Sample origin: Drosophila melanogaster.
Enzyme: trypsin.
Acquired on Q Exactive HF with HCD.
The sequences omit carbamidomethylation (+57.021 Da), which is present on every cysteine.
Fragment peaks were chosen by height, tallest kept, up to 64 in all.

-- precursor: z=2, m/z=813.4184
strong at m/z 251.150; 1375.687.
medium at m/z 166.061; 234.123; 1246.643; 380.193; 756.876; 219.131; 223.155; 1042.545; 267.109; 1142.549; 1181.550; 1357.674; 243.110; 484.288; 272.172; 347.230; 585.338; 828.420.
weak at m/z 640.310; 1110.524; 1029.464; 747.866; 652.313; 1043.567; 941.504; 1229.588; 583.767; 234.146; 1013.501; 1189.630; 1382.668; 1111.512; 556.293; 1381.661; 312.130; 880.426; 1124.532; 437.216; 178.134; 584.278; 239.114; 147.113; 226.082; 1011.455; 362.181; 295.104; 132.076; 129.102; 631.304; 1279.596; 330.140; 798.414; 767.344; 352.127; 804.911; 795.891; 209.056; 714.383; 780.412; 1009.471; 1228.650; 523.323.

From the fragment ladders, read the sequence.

The precursor ion at m/z 813.4184 carries charge 2+, so its neutral mass is 1624.822 Da.

y ladder (C-terminus first), start = water + proton (19.018):
y1 147.113: +128.095 = K
y2 234.146: +87.033 = S
y3 347.230: +113.084 = L/I
y4 484.288: +137.058 = H
y5 585.338: +101.050 = T
y6 714.383: +129.045 = E
y7 828.420: +114.037 = N
y8 941.504: +113.084 = L/I
y9 1042.545: +101.041 = T
y10 1189.630: +147.085 = F
y11 1246.643: +57.013 = G
y12 1375.687: +129.044 = E
Taking the last y ion from MH+ leaves 250.14 = a gap that fits H + L/I (order open)

b series, read from the N-terminus, starting from a proton (1.007):
b2 251.150: +250.143 = a gap that fits H + L/I (order open)
b3 380.193: +129.043 = E
b4 437.216: +57.023 = G
b5 584.278: +147.062 = F
b7 798.414: +214.136 = a gap that fits L/I + T (order open)
b? 1142.549: +344.135 = an unassigned stretch
b? 1279.596: +137.047 = H
From the final b ion to the whole peptide (MH+ minus water): 328.22 = an unassigned stretch

That gives [250.143]EGFTLNETHLSK; these steps do not settle the rest. L is written for L/I.

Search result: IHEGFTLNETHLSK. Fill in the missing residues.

The gap of 250.143 is IH, calculated 250.143.
Total: 1624.821 Da calculated, 1624.822 Da from the precursor.

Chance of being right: 99%
Ion assignments: b2 251.150; y12 1375.687; y11 1246.643; b3 380.193; y13^2+ 756.876; a2 223.155; y9 1042.545; internal-HE 267.109; b10 1142.549; y12-18 1357.674; y4 484.288; y3 347.230; y5 585.338; y7 828.420; b11^2+ 640.310; y13-18^2+ 747.866; y8 941.504; y2 234.146; y10 1189.630; b10-18 1124.532; b4 437.216; b5 584.278; internal-TH 239.114; y1 147.113; b3-18 362.181; y1-18 129.102; b11-18^2+ 631.304; b11 1279.596; b7 798.414; precursor-17^2+ 804.911; y6 714.383; b7-18 780.412; y11-18 1228.650
Probably co-isolated: NQSLATEIDNHEPR [z=2] - b2 243.110; y2 272.172; b3 330.140; y5 652.313; y6 767.344; y7 880.426; y8 1009.471; y9 1110.524; y10 1181.550